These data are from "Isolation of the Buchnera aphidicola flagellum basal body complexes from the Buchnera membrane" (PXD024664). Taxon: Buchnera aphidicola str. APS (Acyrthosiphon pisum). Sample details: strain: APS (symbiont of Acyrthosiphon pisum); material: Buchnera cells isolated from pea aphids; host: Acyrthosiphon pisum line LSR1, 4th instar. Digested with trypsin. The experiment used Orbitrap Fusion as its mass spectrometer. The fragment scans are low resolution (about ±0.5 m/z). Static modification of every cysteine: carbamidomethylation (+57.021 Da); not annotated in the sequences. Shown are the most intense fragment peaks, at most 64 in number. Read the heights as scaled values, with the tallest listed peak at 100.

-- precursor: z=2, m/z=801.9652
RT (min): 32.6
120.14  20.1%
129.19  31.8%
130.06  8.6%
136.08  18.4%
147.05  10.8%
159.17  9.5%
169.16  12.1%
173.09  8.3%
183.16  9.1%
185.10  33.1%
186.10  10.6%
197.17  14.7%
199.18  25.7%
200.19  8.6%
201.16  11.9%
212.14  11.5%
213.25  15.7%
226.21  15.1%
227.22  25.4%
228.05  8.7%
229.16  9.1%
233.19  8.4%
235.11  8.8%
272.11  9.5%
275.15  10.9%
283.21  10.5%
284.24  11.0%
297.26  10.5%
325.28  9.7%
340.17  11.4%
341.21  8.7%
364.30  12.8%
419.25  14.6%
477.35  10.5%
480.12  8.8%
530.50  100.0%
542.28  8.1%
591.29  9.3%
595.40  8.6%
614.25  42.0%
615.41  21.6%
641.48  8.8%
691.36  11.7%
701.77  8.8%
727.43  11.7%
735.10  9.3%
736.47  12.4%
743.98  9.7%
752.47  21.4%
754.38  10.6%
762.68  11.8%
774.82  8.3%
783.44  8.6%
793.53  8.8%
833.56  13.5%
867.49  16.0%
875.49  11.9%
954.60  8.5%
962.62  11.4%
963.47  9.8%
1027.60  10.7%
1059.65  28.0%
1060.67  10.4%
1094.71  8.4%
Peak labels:
y_1+ 147.05
y_2+ 275.15
y_6+ 754.38
y_7+ 867.49
y_9+ 1094.71
y_13++ 752.47
b_2+ 197.17
b_3+ 325.28
b_7+ 736.47
y_1-H2O+ 129.19
y_8-H2O+ 962.62
a_2+ 169.16
a_3+ 297.26
Y immonium 136.08
Possible sequences:
1. VPQALNILTYTNKK, probability 0.99
Chemical formula: C73H123N19O21 | Precursor mass error: +1.1 ppm | Backbone bonds with an ion: 8 of 13 | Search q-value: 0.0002 | Measured neutral mass: 1601.916 Da | Residues whose order the peaks leave open: A4-L5, N6-I7, T9-N12